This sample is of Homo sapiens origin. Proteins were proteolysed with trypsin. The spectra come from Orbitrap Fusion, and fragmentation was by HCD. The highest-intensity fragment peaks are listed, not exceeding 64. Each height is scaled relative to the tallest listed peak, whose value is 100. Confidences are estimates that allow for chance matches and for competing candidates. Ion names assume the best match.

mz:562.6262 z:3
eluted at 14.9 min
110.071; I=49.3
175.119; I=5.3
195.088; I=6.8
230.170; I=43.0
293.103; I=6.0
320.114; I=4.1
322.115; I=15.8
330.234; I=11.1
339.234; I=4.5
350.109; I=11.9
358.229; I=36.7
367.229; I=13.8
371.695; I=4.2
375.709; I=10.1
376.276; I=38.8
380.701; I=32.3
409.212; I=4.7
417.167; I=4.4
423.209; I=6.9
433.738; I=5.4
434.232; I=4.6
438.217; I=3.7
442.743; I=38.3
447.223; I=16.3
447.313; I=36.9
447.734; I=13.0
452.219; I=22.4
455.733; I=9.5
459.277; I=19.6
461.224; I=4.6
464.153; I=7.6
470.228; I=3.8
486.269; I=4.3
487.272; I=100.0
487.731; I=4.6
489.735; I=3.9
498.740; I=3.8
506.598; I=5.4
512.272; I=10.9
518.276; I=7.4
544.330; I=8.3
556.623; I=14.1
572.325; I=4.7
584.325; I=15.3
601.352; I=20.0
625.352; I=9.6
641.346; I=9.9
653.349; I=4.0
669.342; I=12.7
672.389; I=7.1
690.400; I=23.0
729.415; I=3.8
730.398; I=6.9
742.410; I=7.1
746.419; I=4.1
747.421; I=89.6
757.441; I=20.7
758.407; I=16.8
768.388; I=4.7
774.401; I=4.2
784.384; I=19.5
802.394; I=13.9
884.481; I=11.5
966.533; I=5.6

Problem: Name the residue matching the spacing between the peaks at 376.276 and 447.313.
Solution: Gap: 71.037 | Match: alanine (A) | Residue mass: 71.037

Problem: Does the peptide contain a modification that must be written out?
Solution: Yes. To be listed: a TMT 6/10/11-plex tag on the N-terminus, dioxidation on W4 and a TMT 6/10/11-plex tag on K10.

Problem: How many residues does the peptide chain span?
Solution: Residues: 10.

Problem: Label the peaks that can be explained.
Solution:
m/z 376.276: y1
m/z 447.313: y2
m/z 690.400: y4
m/z 747.421: y5
m/z 884.481: y6
m/z 442.743: y6²⁺
m/z 358.229: b1
m/z 487.272: b2
m/z 584.325: b3
m/z 802.394: b4
m/z 470.228: b5²⁺
m/z 498.740: b6²⁺
m/z 544.330: y3-NH3
m/z 672.389: y4-H2O
m/z 729.415: y5-H2O
m/z 730.398: y5-NH3
m/z 433.738: y6-H2O²⁺
m/z 434.232: y6-NH3²⁺
m/z 784.384: b4-H2O
m/z 461.224: b5-H2O²⁺
m/z 489.735: b6-H2O²⁺
m/z 330.234: a1
m/z 459.277: a2
m/z 774.401: a4
m/z 556.623: prec-H2O³⁺
m/z 195.088: int. HG
m/z 110.071: imm. H
m/z 230.170: whole tag

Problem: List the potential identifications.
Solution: [TMT6plex]-QEPW[Dioxidation]HGENAK[TMT6plex]
Assignment confidence: good, 90%
Other possibilities: none close